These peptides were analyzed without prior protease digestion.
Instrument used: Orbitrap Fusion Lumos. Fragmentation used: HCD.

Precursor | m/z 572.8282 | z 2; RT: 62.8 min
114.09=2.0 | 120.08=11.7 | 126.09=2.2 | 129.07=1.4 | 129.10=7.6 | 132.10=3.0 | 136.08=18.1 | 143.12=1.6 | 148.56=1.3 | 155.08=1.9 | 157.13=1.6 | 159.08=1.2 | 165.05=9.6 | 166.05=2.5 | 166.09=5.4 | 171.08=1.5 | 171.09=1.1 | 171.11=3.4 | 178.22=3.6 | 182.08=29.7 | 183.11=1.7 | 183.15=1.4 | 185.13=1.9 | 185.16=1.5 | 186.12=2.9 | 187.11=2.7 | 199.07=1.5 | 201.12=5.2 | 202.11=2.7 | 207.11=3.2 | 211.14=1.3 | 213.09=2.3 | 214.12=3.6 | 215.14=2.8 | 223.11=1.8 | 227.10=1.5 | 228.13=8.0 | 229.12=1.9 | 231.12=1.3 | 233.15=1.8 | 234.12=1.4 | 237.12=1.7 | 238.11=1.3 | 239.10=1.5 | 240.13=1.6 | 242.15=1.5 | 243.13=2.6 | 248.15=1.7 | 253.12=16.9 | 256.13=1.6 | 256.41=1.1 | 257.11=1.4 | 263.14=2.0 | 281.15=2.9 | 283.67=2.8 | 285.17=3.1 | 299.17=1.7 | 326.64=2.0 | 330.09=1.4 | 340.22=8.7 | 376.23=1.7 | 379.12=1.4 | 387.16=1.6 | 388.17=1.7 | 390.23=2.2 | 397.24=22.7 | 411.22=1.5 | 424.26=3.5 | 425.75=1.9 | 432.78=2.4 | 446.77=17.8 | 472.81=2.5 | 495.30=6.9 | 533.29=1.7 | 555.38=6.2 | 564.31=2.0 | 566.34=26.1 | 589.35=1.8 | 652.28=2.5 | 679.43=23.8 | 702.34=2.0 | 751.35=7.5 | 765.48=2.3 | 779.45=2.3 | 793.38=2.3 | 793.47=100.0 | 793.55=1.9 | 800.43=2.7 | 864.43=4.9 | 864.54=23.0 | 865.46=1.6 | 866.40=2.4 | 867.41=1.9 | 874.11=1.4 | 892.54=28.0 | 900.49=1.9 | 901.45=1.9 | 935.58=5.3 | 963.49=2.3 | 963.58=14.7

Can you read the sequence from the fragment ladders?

The precursor is at m/z 572.8282, its charge is 2+, and its neutral mass is 1143.642 Da.

b series, read from the N-terminus, starting from a proton (1.007):
b2 285.17: +284.16 = possibly Q + R (order not shown)
b4 495.30: +210.13 = possibly L/I + P (order not shown)
b5 566.34: +71.04 = A
b6 679.43: +113.09 = L/I
b7 793.47: +114.04 = N
b8 892.54: +99.07 = V
b9 963.58: +71.04 = A
The whole peptide (MH+ - H2O) lies 163.06 above the last b ion, matching Y

Sequence with mass gaps: (284.16 Da)(210.13 Da)ALNVAY. Leu and Ile weigh the same, so both are written L.

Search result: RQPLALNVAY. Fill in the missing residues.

- RQ: calculated 284.160, observed 284.16
- PL: calculated 210.137, observed 210.13
Total: 1143.640 Da calculated, 1143.642 Da from the precursor.

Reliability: 99%
Peak identities:
  136.08 immonium Y
  143.12 int VA-CO
  157.13 int LA-CO
  171.11 int VA
  182.08 y1
  183.15 int PL-CO
  185.13 int LA
  186.12 int NV-CO
  211.14 int PL
  214.12 int NV
  228.13 int LN
  253.12 y2
  283.67 b5^2
  285.17 b2
  299.17 int ALN
  340.22 b6^2
  397.24 b7^2
  446.77 b8^2
  495.30 b4
  564.31 precursor-NH3^2
  566.34 b5
  679.43 b6
  765.48 a7
  793.47 b7
  864.54 a8
  892.54 b8
  935.58 a9
  963.58 b9